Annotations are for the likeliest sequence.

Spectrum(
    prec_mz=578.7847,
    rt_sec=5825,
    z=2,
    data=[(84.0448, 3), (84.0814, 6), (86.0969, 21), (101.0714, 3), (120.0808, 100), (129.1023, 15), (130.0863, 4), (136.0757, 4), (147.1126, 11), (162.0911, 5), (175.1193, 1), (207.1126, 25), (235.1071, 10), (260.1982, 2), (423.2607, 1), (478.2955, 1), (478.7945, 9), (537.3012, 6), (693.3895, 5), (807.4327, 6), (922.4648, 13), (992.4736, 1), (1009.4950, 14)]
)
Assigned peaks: Imm-K-NH3 = 84.0814, Imm-L/I = 86.0969, Imm-F = 120.0808, y1-H2O = 129.1023, y1-NH3 = 130.0863, Imm-Y = 136.0757, y1 = 147.1126, a2 = 207.1126, b2 = 235.1071, y2 = 260.1982, y3 = 423.2607, y4 = 537.3012, y6 = 693.3895, y7 = 807.4327, y8 = 922.4648, y9-NH3 = 992.4736, y9 = 1009.4950
Best candidate: FSDNGVNYIK
Confidence: near certain, 99%
Mods: none; Calculated mass: 1155.5560 Da; Precursor error: -1.0 ppm; Intensity explained: 92%; Protein's organism: Pseudomonas putida; Neutral mass: 1155.555 Da; Stretches of unproven order: G5-V6

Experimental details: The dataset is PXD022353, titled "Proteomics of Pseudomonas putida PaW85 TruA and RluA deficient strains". The sample material stems from Pseudomonas putida KT2440. Peptides were generated by digestion with trypsin. Source instrument: LTQ Orbitrap XL.